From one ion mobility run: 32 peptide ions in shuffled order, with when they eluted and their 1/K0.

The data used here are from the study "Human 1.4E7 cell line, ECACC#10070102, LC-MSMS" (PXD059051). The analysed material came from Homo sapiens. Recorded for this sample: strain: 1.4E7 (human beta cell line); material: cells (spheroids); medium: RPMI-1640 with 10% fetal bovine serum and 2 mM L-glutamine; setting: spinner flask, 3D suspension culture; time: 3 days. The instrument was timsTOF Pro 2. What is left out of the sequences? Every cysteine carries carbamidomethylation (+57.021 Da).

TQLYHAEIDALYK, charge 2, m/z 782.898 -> 1/K0 1.053, RT 25.3 min
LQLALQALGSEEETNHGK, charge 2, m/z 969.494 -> 1/K0 1.202, RT 28.4 min
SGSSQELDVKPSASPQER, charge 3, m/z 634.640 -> 1/K0 0.809, RT 10.7 min
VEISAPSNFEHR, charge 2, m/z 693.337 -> 1/K0 1.004, RT 17.2 min
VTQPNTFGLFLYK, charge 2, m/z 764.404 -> 1/K0 1.028, RT 37.0 min
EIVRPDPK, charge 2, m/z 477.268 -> 1/K0 0.826, RT 7.0 min
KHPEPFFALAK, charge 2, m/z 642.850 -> 1/K0 0.953, RT 20.3 min
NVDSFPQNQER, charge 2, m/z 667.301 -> 1/K0 0.929, RT 11.5 min
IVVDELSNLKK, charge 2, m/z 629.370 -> 1/K0 0.943, RT 21.3 min
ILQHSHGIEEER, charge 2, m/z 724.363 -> 1/K0 0.988, RT 6.5 min
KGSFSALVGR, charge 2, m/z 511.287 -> 1/K0 0.846, RT 15.7 min
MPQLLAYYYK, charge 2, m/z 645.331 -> 1/K0 0.948, RT 34.3 min
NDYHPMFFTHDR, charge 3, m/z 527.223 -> 1/K0 0.790, RT 18.7 min
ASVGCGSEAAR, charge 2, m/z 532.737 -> 1/K0 0.835, RT 5.4 min
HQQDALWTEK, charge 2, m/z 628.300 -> 1/K0 0.941, RT 13.2 min
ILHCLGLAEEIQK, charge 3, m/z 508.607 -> 1/K0 0.828, RT 24.7 min
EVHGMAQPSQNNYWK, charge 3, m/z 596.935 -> 1/K0 0.807, RT 15.6 min
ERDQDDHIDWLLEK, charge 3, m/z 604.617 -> 1/K0 0.834, RT 27.4 min
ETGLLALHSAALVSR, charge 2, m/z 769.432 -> 1/K0 1.091, RT 28.4 min
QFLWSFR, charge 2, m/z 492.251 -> 1/K0 0.806, RT 35.6 min
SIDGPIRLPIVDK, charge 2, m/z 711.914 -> 1/K0 0.991, RT 31.1 min
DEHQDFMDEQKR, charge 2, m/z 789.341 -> 1/K0 0.982, RT 9.5 min
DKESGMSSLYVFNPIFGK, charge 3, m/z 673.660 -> 1/K0 0.864, RT 38.8 min
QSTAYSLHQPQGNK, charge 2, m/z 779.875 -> 1/K0 1.033, RT 8.7 min
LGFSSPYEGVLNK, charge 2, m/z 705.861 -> 1/K0 0.984, RT 30.4 min
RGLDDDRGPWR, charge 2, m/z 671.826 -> 1/K0 0.929, RT 11.9 min
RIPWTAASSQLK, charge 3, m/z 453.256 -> 1/K0 0.775, RT 19.4 min
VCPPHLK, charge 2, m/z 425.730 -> 1/K0 0.766, RT 8.5 min
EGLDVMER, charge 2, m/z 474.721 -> 1/K0 0.784, RT 18.3 min
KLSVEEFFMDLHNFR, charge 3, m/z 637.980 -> 1/K0 0.891, RT 39.3 min
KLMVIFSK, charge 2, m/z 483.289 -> 1/K0 0.818, RT 22.6 min
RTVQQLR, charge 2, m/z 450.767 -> 1/K0 0.790, RT 5.4 min